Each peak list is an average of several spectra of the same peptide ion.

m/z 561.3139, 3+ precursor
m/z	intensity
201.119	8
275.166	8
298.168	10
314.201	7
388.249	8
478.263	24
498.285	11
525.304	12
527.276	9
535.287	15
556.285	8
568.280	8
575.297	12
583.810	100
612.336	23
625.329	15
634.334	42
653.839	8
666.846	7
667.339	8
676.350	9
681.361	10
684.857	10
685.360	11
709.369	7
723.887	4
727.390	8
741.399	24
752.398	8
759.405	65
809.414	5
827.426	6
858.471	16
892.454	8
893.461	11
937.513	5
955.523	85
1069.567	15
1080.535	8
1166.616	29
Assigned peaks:
| m/z | ion |
|---|---|
| 201.12 | b2+ |
| 275.17 | y3+ |
| 314.20 | b3+ |
| 388.25 | y4+ |
| 478.26 | y9++ |
| 498.29 | b5-H2O+ |
| 525.30 | y5+ |
| 535.29 | y10++ |
| 568.28 | PVFSH internal |
| 575.30 | y11-NH3++ |
| 583.81 | y11++ |
| 612.34 | y6+ |
| 625.33 | y12-H2O++ |
| 634.33 | y12++ |
| 676.35 | y13-NH3++ |
| 681.36 | PVFSHL internal |
| 684.86 | y13++ |
| 685.36 | y13++ 13C |
| 709.37 | b7-H2O+ |
| 727.39 | b7+ |
| 741.40 | y14++ |
| 759.41 | y7+ |
| 858.47 | y8+ |
| 937.51 | y9-H2O+ |
| 955.52 | y9+ |
| 1069.57 | y10+ |
| 1166.62 | y11+ |
Proposed peptides:
* SIITTPNPVFSHLAGK	firm, 99%
Mods: none | Elemental formula: C77H124N20O22 | Calculated monoisotopic mass: 1680.9199 Da | Explained intensity: 85% | Bonds covered: 12 of 15

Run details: The sample was sourced from Zea mays. The peptide ions were fragmented by CID.